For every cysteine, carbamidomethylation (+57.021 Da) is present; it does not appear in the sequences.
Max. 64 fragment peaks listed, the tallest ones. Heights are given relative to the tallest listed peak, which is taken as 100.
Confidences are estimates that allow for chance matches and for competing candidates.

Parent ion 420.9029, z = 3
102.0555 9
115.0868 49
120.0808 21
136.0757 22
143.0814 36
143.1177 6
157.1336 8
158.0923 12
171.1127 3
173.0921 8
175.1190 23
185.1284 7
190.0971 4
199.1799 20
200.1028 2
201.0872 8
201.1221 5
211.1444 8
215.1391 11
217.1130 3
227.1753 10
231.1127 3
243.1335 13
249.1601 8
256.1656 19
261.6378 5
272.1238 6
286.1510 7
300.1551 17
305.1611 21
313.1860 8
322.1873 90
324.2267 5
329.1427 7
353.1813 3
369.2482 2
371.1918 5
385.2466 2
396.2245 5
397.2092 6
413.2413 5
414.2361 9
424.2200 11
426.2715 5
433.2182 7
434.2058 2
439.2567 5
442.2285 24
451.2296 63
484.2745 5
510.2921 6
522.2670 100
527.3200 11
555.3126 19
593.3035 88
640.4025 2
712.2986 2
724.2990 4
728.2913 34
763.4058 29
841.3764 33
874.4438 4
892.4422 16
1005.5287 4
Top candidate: AAILEGLAAEFR - 0.99
Mods: none | Molecular formula: C57H93N15O17 | Monoisotopic mass: 1259.6874 Da | Mass error: -0.4 ppm | Intensity explained: 76% | Protein: Uncharacterized protein (NEMVEDRAFT_v1g233305, A7SK16) | Location: 209-220 | Organism: Nematostella vectensis
Labelled peaks: 175.12: y1, 322.19: y2, 451.23: y3, 522.27: y4, 261.64: y4++, 593.30: y5, 763.41: y7, 1005.53: y9, 143.08: b2, 256.17: b3, 369.25: b4, 555.31: b6, 158.09: y1-NH3, 305.16: y2-NH3, 433.22: y3-H2O, 434.21: y3-NH3, 217.11: y3-H2O++, 874.44: y8-H2O, 115.09: a2, 527.32: a6, 143.12: internal GL-CO, 157.13: internal AI-CO, 171.11: internal GL, 173.09: internal AE-CO, 185.13: internal AI, 199.18: internal IL-CO, 201.09: internal AE, 215.14: internal LE-CO, 227.18: internal IL, 243.13: internal LE, 272.12: internal AAE, 300.16: internal LEG, 313.19: internal GLAA, 371.19: internal EGLA, 413.24: internal ILEG, 102.06: immonium E, 120.08: immonium F

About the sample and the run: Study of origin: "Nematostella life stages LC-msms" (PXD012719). Sample species: Nematostella vectensis. Enzymatic digestion was performed using trypsin. Instrument: Q Exactive. Peaks come from MaxQuant's processed lists, in which most multiply charged fragments are given as 1+.